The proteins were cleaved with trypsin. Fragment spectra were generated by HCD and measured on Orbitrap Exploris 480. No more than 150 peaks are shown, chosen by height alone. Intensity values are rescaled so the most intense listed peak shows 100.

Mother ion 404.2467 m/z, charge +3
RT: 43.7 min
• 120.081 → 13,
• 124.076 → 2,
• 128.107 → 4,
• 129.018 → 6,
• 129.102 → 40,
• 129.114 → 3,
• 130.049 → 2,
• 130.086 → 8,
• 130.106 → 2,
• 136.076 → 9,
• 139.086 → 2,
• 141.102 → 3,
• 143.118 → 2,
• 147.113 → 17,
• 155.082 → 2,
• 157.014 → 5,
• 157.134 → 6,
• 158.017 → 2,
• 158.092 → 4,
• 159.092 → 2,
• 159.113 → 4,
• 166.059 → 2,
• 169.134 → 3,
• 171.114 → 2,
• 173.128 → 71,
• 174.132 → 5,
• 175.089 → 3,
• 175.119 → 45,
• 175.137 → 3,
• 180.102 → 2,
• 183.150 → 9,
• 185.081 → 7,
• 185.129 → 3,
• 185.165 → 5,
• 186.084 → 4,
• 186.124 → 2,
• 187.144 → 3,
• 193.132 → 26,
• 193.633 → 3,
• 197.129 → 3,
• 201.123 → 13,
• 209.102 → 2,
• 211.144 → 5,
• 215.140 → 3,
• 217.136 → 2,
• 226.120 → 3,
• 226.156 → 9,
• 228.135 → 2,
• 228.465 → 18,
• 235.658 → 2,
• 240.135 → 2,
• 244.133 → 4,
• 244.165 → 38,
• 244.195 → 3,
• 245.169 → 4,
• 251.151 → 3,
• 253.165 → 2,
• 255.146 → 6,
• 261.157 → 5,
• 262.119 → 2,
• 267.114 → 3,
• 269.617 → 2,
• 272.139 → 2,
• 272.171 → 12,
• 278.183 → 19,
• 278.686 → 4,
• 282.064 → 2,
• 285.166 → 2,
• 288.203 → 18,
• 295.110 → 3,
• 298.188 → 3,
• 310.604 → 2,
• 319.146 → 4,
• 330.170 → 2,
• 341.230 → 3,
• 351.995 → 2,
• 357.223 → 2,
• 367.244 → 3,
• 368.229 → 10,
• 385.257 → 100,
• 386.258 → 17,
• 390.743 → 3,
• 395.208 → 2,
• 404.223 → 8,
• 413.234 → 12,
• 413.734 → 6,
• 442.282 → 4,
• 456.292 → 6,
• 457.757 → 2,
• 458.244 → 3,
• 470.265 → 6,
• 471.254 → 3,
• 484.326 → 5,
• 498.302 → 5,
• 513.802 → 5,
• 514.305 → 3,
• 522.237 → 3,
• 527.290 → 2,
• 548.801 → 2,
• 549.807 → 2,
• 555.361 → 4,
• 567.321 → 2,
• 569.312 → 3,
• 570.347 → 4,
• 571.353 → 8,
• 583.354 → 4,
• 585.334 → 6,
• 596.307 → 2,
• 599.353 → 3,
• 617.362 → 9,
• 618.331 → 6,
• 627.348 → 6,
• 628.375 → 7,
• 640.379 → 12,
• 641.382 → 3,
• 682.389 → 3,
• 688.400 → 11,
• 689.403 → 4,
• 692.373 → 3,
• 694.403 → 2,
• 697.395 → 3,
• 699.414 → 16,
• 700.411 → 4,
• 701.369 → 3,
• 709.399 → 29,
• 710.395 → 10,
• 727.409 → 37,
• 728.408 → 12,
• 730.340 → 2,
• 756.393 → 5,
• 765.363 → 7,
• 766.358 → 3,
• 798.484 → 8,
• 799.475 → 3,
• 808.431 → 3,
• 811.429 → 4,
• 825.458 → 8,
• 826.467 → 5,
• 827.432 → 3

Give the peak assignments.
129.114: immonium R
157.134: a2
158.092: y1-NH3
175.119: y1
185.129: b2
193.132: y3²⁺
193.633: y3²⁺+i
288.203: y2
341.230: b3
367.244: y3-H2O
368.229: y3-NH3
385.257: y3
386.258: y3+i
470.265: b4
484.326: y4
513.802: y9²⁺
514.305: y9²⁺+i
555.361: a5
570.347: y10²⁺
571.353: y5
583.354: b5
628.375: y6
640.379: b6
641.382: b6+i
699.414: a7
700.411: a7+i
709.399: b7-H2O
727.409: b7
728.408: b7+i

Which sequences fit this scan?
- ALRELGSVPLR [confident, 99%]

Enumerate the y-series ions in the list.
y1, y2, y3, y4, y5, y6, y9 and y10.

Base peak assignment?
Peak m/z 385.257 -> y3: the last 3 residues (PLR), charge 1+.

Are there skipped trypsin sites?
The enzyme failed to cut after R3, giving a count of 1.

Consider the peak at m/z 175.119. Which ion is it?
The ion observed at m/z 175.119 is y1. It represents the last residue (R), charge 1+.